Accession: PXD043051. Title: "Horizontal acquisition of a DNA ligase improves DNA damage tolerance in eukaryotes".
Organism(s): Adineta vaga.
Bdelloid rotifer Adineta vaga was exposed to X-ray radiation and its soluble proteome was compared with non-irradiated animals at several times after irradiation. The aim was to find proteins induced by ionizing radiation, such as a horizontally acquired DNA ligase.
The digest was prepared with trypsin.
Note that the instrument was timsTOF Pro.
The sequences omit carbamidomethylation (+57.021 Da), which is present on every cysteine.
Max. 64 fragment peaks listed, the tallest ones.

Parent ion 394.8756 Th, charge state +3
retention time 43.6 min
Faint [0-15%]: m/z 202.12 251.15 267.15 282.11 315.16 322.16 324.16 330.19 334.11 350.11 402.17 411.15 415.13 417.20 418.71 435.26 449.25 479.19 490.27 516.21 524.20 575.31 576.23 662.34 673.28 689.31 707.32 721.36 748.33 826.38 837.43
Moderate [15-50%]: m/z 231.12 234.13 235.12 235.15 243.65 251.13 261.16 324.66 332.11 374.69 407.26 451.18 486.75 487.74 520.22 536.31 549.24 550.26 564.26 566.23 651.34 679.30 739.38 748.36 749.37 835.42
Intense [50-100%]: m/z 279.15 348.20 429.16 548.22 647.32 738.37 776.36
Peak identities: y_7^3+ 279.15, b_6-H2O^2+ 315.16, b_6^2+ 324.16, b_3-H2O 330.19, internal-SDE 332.11, b_3 348.20, y_3 407.26, internal-PSDE 429.16, y_8^2+ 486.75, y_4 536.31, internal-PSDEF 576.23, b_6 647.32, y_5 651.34, internal-PSDEFL 689.31, y_6 738.37, a_7 748.36, b_7 776.36, y_7 835.42
Interpretation: PIHPSDEFLK - almost certain, 99%
Monoisotopic mass: 1181.6081 Da; Precursor mass error: -2.6 ppm; Matched intensity: 47%; Backbone bonds with an ion: 6 of 9; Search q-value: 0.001; Neutral mass: 1181.605 Da; Order not fixed by the main ion series: P1-I2, F8-K10